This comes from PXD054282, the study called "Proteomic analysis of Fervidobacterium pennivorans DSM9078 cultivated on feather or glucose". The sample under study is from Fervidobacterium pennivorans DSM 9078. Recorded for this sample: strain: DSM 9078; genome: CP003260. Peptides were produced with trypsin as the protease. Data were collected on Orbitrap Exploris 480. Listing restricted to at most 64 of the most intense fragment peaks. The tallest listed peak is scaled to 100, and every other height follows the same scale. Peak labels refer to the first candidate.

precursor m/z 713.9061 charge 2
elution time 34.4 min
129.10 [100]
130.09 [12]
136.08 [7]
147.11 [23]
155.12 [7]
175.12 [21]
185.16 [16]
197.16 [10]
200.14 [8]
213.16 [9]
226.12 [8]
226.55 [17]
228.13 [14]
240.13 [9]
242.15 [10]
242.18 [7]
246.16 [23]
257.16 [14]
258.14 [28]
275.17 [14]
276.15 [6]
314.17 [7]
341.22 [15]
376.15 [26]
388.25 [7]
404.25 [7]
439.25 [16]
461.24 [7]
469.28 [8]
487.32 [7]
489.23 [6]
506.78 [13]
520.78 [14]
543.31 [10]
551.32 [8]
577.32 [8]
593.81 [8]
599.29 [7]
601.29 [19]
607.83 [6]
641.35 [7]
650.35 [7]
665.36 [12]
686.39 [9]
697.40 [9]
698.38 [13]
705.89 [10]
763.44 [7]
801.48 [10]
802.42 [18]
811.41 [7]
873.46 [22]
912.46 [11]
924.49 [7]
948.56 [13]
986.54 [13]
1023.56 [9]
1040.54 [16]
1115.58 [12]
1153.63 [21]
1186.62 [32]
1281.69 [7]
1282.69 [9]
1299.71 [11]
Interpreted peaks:
y1-H2O	129.10
y1-NH3	130.09
y1	147.11
a2	185.16
b2	213.16
y2-H2O	258.14
y2	276.15
y3	404.25
y9++	543.31
y10++	607.83
y7	801.48
b7	811.41
b8	924.49
y8	948.56
b9	1023.56
Peptide call: VIEHFANIVKEK
Estimated confidence: 0.99
Not ruled out: nothing close
Mods: none | Chemical formula: C66H107N17O18 | Monoisotopic mass: 1425.7980 Da | Error: -0.2 ppm | Bond coverage: 9 of 11 | Protein's organism: Fervidobacterium pennivorans